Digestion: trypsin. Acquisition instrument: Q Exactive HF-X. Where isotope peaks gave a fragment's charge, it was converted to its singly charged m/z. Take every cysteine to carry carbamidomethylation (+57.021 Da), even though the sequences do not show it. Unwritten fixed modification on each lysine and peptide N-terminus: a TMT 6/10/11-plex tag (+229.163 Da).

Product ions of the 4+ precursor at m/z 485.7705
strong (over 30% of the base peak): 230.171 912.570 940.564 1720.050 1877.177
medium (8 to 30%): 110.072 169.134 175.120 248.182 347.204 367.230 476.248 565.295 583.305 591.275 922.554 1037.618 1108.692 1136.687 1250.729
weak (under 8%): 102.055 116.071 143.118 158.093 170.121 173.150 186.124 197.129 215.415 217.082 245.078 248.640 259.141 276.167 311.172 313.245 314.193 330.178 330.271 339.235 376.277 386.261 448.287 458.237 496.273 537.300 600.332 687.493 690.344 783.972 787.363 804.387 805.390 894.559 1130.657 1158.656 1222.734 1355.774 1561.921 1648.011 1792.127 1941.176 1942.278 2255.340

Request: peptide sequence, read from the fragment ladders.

Given a precursor m/z of 485.7705 and a charge of 4+, the neutral mass equals 1939.053 Da.

We read the y series from the C-terminus, starting from water plus a proton (19.018):
y1 175.120: +156.102 = R
y2 276.167: +101.047 = T
y3 347.204: +71.037 = A
y4 476.248: +129.044 = E
y5 591.275: +115.027 = D
y6 690.344: +99.069 = V
y7 804.387: +114.043 = N
Mass difference, last y ion to MH+: 1135.67 = an unassigned stretch

b series | from N-terminus | start H+ (1.007):
b1 367.230: +366.223 = H with the terminal +229.16
b2 496.273: +129.043 = E
b3 583.305: +87.032 = S
b4 940.564: +357.259 = K(+229.16)
b5 1037.618: +97.054 = P
b6 1136.687: +99.069 = V
b7 1250.729: +114.042 = N

The matching sequence is HESKPVNVDEATR, which has a calculated mass of 1939.053 Da.

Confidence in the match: 0.99
Peak assignments:
| m/z | ion |
|---|---|
| 102.055 | immonium E |
| 110.072 | immonium H |
| 158.093 | y1-NH3 |
| 169.134 | internal PV-CO |
| 175.120 | y1 |
| 197.129 | internal PV |
| 217.082 | internal ES |
| 230.171 | intact tag |
| 245.078 | internal DE |
| 248.640 | b2++ |
| 259.141 | y2-NH3 |
| 276.167 | y2 |
| 311.172 | internal PVN |
| 314.193 | b4+++ |
| 330.178 | y3-NH3 |
| 339.235 | a1 |
| 347.204 | y3 |
| 367.230 | b1 |
| 458.237 | y4-H2O |
| 476.248 | y4 |
| 496.273 | b2 |
| 565.295 | b3-H2O |
| 583.305 | b3 |
| 591.275 | y5 |
| 690.344 | y6 |
| 787.363 | y7-NH3 |
| 804.387 | y7 |
| 912.570 | a4 |
| 922.554 | b4-H2O |
| 940.564 | b4 |
| 1037.618 | b5 |
| 1108.692 | a6 |
| 1136.687 | b6 |
| 1222.734 | a7 |
| 1250.729 | b7 |